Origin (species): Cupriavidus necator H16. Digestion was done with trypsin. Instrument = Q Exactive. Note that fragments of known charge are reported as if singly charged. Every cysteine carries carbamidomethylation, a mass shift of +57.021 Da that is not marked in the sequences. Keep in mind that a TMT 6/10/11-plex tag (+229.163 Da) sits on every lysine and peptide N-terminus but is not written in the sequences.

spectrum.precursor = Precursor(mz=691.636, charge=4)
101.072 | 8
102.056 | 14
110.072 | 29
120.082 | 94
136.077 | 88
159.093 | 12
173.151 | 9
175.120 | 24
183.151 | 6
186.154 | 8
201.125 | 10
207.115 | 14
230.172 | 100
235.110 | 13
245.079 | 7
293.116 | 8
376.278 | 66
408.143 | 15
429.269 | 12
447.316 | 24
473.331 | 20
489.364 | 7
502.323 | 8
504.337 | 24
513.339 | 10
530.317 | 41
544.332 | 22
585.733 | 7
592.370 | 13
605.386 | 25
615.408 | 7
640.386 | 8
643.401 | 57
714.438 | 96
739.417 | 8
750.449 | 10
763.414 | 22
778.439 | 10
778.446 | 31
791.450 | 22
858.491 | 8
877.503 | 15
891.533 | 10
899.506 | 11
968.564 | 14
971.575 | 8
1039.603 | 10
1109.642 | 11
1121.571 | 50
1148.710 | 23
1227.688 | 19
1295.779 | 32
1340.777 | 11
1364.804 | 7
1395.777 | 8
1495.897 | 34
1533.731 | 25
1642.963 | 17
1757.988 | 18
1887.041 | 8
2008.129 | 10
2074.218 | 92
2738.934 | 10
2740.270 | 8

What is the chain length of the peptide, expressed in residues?
19 residues long.

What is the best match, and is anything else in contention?
AQTIAYEDFISFKGETGAK
Posterior probability: 0.99

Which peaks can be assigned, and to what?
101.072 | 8 immonium Q
102.056 | 14 immonium E
110.072 | 29 none
120.082 | 94 immonium F
136.077 | 88 immonium Y
159.093 | 12 none
173.151 | 9 none
175.120 | 24 none
183.151 | 6 none
186.154 | 8 none
201.125 | 10 int. IS
207.115 | 14 int. AY-CO
230.172 | 100 intact tag
235.110 | 13 int. AY
245.079 | 7 int. ED
293.116 | 8 int. YE
376.278 | 66 y(1)
408.143 | 15 int. YED
429.269 | 12 b(2)
447.316 | 24 y(2)
473.331 | 20 none
489.364 | 7 none
502.323 | 8 a(3)
504.337 | 24 y(3)
513.339 | 10 none
530.317 | 41 b(3)
544.332 | 22 int. KGE
585.733 | 7 none
592.370 | 13 int. SFK
605.386 | 25 y(4)
615.408 | 7 a(4)
640.386 | 8 none
643.401 | 57 b(4)
714.438 | 96 b(5)
739.417 | 8 none
750.449 | 10 none
763.414 | 22 none
778.439 | 10 none
778.446 | 31 none
791.450 | 22 y(6)
858.491 | 8 none
877.503 | 15 b(6)
891.533 | 10 none
899.506 | 11 none
968.564 | 14 none
971.575 | 8 none
1039.603 | 10 none
1109.642 | 11 none
1121.571 | 50 b(8)
1148.710 | 23 y(7)
1227.688 | 19 none
1295.779 | 32 y(8)
1340.777 | 11 none
1364.804 | 7 y(9)-H2O
1395.777 | 8 none
1495.897 | 34 y(10)
1533.731 | 25 none
1642.963 | 17 y(11)
1757.988 | 18 y(12)
1887.041 | 8 y(13)
2008.129 | 10 none
2074.218 | 92 none
2738.934 | 10 none
2740.270 | 8 none